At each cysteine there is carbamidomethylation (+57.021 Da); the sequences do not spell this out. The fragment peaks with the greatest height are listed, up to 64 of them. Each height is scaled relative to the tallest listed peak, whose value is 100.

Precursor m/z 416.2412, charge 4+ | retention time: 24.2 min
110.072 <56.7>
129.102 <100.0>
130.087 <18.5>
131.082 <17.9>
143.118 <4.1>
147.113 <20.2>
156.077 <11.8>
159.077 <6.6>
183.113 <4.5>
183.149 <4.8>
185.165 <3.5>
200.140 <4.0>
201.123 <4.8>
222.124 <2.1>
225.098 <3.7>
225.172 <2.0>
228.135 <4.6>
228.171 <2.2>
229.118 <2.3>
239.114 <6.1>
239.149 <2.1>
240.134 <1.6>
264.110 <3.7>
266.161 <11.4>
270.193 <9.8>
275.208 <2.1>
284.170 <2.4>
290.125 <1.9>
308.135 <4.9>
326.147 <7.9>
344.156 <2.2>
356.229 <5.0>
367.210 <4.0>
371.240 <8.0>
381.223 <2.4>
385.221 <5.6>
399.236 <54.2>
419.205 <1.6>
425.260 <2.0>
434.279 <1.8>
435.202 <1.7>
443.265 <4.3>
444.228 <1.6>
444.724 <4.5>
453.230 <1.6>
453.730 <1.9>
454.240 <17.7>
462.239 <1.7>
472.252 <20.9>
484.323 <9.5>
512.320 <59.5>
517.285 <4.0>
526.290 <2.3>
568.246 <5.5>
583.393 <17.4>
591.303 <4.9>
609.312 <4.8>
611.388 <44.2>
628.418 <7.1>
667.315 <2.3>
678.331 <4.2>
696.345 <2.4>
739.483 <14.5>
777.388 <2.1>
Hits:
  RLELVKQVSHSTHK (confident, 99%)
Formula: C72H124N24O21; Backbone bonds with an ion: 12 of 13; Source protein: Rho GTPase-activating protein 44 (ARHGAP44, Q17R89)
Fragment assignments:
110.072 <56.7> [imm H]
129.102 <100.0> [y1-H2O]
130.087 <18.5> [y1-NH3]
131.082 <17.9> [n/a]
143.118 <4.1> [n/a]
147.113 <20.2> [y1]
156.077 <11.8> [n/a]
159.077 <6.6> [n/a]
183.113 <4.5> [n/a]
183.149 <4.8> [n/a]
185.165 <3.5> [n/a]
200.140 <4.0> [QV-CO internal]
201.123 <4.8> [n/a]
222.124 <2.1> [n/a]
225.098 <3.7> [SH internal]
225.172 <2.0> [n/a]
228.135 <4.6> [QV internal]
228.171 <2.2> [VK internal]
229.118 <2.3> [n/a]
239.114 <6.1> [TH internal]
239.149 <2.1> [n/a]
240.134 <1.6> [n/a]
264.110 <3.7> [n/a]
266.161 <11.4> [y2-H2O]
270.193 <9.8> [b2]
275.208 <2.1> [n/a]
284.170 <2.4> [y2]
290.125 <1.9> [n/a]
308.135 <4.9> [HST-H2O internal]
326.147 <7.9> [HST internal]
344.156 <2.2> [n/a]
356.229 <5.0> [VKQ internal]
367.210 <4.0> [y3-H2O]
371.240 <8.0> [a3]
381.223 <2.4> [b3-H2O]
385.221 <5.6> [y3]
399.236 <54.2> [b3]
419.205 <1.6> [n/a]
425.260 <2.0> [n/a]
434.279 <1.8> [b7^2]
435.202 <1.7> [n/a]
443.265 <4.3> [KQVS internal]
444.228 <1.6> [n/a]
444.724 <4.5> [n/a]
453.230 <1.6> [y8-H2O^2]
453.730 <1.9> [y8-NH3^2]
454.240 <17.7> [y4-H2O]
462.239 <1.7> [y8^2]
472.252 <20.9> [y4]
484.323 <9.5> [a4]
512.320 <59.5> [b4]
517.285 <4.0> [y9-H2O^2]
526.290 <2.3> [y9^2]
568.246 <5.5> [n/a]
583.393 <17.4> [a5]
591.303 <4.9> [y5-H2O]
609.312 <4.8> [y5]
611.388 <44.2> [b5]
628.418 <7.1> [n/a]
667.315 <2.3> [n/a]
678.331 <4.2> [y6-H2O]
696.345 <2.4> [y6]
739.483 <14.5> [b6]
777.388 <2.1> [n/a]

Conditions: The analysed material came from Homo sapiens. Protease: trypsin. Fragmentation: HCD.